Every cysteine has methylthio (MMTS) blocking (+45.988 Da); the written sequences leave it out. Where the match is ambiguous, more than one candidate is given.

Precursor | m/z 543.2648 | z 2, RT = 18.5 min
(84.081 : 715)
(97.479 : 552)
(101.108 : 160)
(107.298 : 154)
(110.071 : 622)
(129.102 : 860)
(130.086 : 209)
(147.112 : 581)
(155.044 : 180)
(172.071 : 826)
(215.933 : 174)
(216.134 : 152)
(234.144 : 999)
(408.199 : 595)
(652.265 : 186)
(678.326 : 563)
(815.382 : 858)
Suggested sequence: GNVHEDTVSK (confidence 99%)
Molecular formula: C44H72N14O18; Calculated monoisotopic mass: 1084.5149 Da; Precursor error: +0.1 ppm; Backbone bonds with an ion: 6 of 9; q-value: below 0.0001
What each peak is: 147.112 is y1; 234.144 is y2; 678.326 is y6; 815.382 is y7; 172.071 is b2; 408.199 is b4; 652.265 is b6; 129.102 is y1-H2O; 130.086 is y1-NH3; 216.134 is y2-H2O; 155.044 is b2-NH3; 84.081 is K-NH3 immonium; 101.108 is K immonium; 110.071 is H immonium

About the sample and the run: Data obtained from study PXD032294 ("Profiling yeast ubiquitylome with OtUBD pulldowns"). The sample derives from Saccharomyces cerevisiae. Experimental condition: material: whole cell lysate, affinity pulldown eluate; medium: YPD; time: mid-exponential phase. Enzymatic digestion was performed using trypsin. MS/MS acquired on Q Exactive.